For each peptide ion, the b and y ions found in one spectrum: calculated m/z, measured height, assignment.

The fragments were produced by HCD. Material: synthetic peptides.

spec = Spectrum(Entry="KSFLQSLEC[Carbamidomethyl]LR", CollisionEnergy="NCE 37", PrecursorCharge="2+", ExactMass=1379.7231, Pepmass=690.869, mz=[175.119, 216.134, 288.203, 363.203, 448.234, 476.287, 577.276, 604.345, 690.360, 691.377, 777.392, 804.461, 905.451, 933.504, 1018.535, 1165.603, 1252.635], intensity=[34.9, 13.6, 8.5, 8.4, 29.5, 5.6, 22.5, 2.6, 34.7, 25.4, 100.0, 1.2, 91.7, 1.2, 61.7, 49.6, 73.8], ann=["y1", "b2", "y2", "b3", "y3", "b4", "y4", "b5", "y5", "b6", "y6", "b7", "y7", "b8", "y8", "y9", "y10"])

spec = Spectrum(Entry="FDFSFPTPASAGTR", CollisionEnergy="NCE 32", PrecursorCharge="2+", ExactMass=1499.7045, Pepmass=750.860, mz=[175.119, 263.103, 330.177, 333.188, 380.701, 404.225, 410.171, 429.227, 491.257, 497.203, 502.762, 562.294, 644.271, 659.347, 760.395, 857.448, 1004.516, 1091.548, 1238.616, 1353.643], intensity=[1.6, 15.7, 3.2, 0.9, 0.9, 1.3, 6.4, 1.4, 1.7, 4.7, 2.4, 0.5, 0.4, 14.9, 4.9, 100.0, 12.9, 10.8, 2.2, 1.0], ann=["y1", "b2", "y7++", "y3", "y8++", "y4", "b3", "y9++", "y5", "b4", "y10++", "y6", "b5", "y7", "y8", "y9", "y10", "y11", "y12", "y13"])

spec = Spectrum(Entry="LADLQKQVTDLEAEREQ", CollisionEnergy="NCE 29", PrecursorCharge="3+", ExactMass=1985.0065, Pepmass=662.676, mz=[147.076, 185.128, 276.119, 300.155, 316.654, 399.229, 413.239, 432.220, 437.717, 448.764, 499.287, 541.298, 556.801, 561.263, 613.343, 632.300, 669.393, 677.864, 713.383, 723.365, 761.342, 787.394, 797.452, 843.936, 855.955, 874.427, 896.520, 901.450, 920.476, 936.969, 989.453, 997.568, 1090.501, 1112.595, 1189.570, 1225.679, 1317.628, 1445.723], intensity=[12.2, 24.4, 1.9, 37.7, 2.3, 8.1, 7.0, 13.6, 3.2, 2.8, 5.0, 11.6, 24.7, 31.4, 10.3, 100.0, 7.7, 2.8, 2.5, 11.9, 87.3, 6.3, 26.2, 6.4, 3.0, 31.7, 14.3, 32.0, 7.6, 14.4, 33.2, 6.4, 25.6, 25.6, 9.5, 3.2, 5.7, 2.7], ann=["y1", "b2", "y2", "b3", "y5++", "b7++", "b4", "y3", "y7++", "b8++", "b9++", "b5", "b10++", "y4", "b11++", "y5", "b6", "b12++", "b13++", "y12++", "y6", "y13++", "b7", "y14++", "b15++", "y7", "b8", "y15++", "b16++", "y16++", "y8", "b9", "y9", "b10", "y10", "b11", "y11", "y12"])

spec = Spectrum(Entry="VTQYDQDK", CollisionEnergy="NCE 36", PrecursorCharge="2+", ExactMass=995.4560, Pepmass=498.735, mz=[147.113, 201.123, 262.140, 390.198, 449.201, 492.245, 505.225, 668.289, 897.395], intensity=[78.7, 63.3, 31.0, 23.0, 19.4, 27.1, 64.0, 100.0, 59.1], ann=["y1", "b2", "y2", "y3", "y7++", "b4", "y4", "y5", "y7"])

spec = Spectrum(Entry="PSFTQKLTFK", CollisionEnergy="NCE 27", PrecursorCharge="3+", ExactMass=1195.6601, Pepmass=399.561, mz=[147.113, 185.092, 254.660, 294.181, 318.708, 332.160, 382.737, 395.229, 401.727, 433.208, 433.261, 452.250, 506.795, 508.313, 525.785, 550.311, 561.267, 636.408, 689.362, 764.466, 802.446, 865.514, 903.493], intensity=[30.4, 19.4, 3.7, 24.2, 4.0, 8.5, 1.5, 44.4, 5.2, 9.7, 22.9, 4.9, 30.2, 50.7, 3.3, 100.0, 9.0, 22.9, 6.4, 12.0, 0.6, 26.0, 1.4], ann=["y1", "b2", "y4++", "y2", "y5++", "b3", "y6++", "y3", "b7++", "b4", "y7++", "b8++", "y8++", "y4", "b9++", "y9++", "b5", "y5", "b6", "y6", "b7", "y7", "b8"])

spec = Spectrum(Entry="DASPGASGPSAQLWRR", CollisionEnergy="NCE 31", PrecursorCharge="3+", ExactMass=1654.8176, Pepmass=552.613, mz=[175.119, 187.071, 274.103, 507.286, 517.299, 535.796, 579.312, 614.831, 643.342, 691.868, 735.384, 770.903], intensity=[5.5, 21.9, 7.7, 4.0, 0.6, 10.8, 25.4, 27.7, 71.3, 100.0, 13.9, 0.5], ann=["y1", "b2", "b3", "y8++", "y3", "y9++", "y10++", "y11++", "y12++", "y13++", "y14++", "y15++"])

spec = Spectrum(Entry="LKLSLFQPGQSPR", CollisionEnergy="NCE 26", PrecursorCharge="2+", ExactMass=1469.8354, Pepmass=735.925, mz=[242.186, 272.172, 355.270, 359.204, 442.302, 555.386, 641.337, 679.383, 702.455, 769.395, 830.513, 916.464, 1029.548, 1116.580, 1229.664], intensity=[37.2, 9.2, 17.2, 11.5, 10.9, 19.6, 100.0, 23.3, 16.1, 37.4, 26.7, 66.7, 22.5, 56.1, 59.5], ann=["b2", "y2", "b3", "y3", "b4", "b5", "y6", "y12++", "b6", "y7", "b7", "y8", "y9", "y10", "y11"])

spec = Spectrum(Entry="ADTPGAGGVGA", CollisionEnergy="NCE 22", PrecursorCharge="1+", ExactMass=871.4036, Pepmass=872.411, mz=[246.145, 288.119, 360.188, 385.172, 431.225, 442.193, 488.246, 513.230, 570.252, 585.299, 627.273, 686.347, 726.342, 783.363, 801.374], intensity=[0.3, 0.7, 4.4, 0.7, 3.9, 1.2, 1.0, 12.4, 8.9, 100.0, 12.6, 17.8, 63.5, 12.9, 0.5], ann=["y3", "b3", "y5", "b4", "y6", "b5", "y7", "b6", "b7", "y8", "b8", "y9", "b9", "b10", "y10"])